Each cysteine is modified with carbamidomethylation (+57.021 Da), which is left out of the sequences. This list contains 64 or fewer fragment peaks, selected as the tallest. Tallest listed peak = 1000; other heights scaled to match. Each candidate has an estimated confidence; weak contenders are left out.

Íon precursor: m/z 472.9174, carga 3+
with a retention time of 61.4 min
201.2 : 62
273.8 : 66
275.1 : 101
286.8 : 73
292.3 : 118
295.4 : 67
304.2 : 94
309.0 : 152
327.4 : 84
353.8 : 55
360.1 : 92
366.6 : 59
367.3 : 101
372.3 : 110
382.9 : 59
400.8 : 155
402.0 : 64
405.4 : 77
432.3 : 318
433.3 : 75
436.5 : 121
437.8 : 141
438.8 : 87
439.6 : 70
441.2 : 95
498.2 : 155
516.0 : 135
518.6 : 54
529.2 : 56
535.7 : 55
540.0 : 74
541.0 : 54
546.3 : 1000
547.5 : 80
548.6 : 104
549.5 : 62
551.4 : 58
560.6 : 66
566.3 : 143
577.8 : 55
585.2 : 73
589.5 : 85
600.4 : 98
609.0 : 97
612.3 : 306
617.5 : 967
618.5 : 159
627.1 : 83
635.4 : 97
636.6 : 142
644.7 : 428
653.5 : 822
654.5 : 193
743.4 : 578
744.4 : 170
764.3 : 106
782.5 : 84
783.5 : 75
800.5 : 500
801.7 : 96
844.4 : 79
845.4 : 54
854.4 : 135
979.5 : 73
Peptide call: RFQNAFSQYKK
Confidence: 99%
Molecular formula: C65H97N19O17
Monoisotopic mass: 1415.7310 Da
Matched intensity: 51%
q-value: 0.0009
Peak labels:
- b4²⁺, 273.8
- y2, 275.1
- b2, 304.2
- y5²⁺, 327.4
- y9³⁺, 372.3
- b6²⁺, 382.9
- y6²⁺, 400.8
- b3, 432.3
- b3 13C, 433.3
- y7²⁺, 436.5
- b4, 546.3
- b4 13C, 547.5
- y4, 566.3
- b5, 617.5
- b5 13C, 618.5
- y5, 653.5
- y5 13C, 654.5
- b6, 764.3
- y6, 800.5
- b8, 979.5

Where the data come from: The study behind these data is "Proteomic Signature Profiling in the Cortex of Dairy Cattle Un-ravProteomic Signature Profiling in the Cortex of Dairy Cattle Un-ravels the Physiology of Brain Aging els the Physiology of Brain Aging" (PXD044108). Organism of origin: Bos taurus. Conditions of this sample: material: brain cortex; health: healthy; treatment: aged (16-24 years). Proteins were digested with trypsin. Acquisition details: instrument LTQ Orbitrap, fragmentation CID. MS2 resolution: low (0.5 m/z tolerance).